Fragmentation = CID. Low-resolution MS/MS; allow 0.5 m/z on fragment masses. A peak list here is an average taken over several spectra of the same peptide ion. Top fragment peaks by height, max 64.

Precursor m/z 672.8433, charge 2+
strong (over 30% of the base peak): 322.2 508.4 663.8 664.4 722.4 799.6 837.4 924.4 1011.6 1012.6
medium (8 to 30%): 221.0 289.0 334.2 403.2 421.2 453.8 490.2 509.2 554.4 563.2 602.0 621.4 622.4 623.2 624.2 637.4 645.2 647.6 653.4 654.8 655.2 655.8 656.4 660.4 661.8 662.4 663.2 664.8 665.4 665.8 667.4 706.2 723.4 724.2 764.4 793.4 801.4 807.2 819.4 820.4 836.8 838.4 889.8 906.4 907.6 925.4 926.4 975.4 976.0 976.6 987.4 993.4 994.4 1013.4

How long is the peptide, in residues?
12 residues in total.

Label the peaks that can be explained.
mz,ion
322.2,y2 +FR
508.4,y4 +SV
621.4,y5 +I
722.4,y6 +T
837.4,y7 +D
1011.6,y9 +SS
221.0,b2 +YG
334.2,b3 +I
490.2,b5-H2O
906.4,b9-H2O
403.2,b4-H2O or y3-H2O
421.2,b4 or y3
819.4,b8-H2O or y7-H2O
924.4,y8 or b9
663.8,precursor-H2O++
509.2,y4 iso1
723.4,y6 iso1
838.4,y7 iso1
1012.6,y9 iso1

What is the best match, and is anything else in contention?
* YGISSDTISVFR (prob. 99%)

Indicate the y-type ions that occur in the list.
y2, y4, y5, y6, y7 and y9.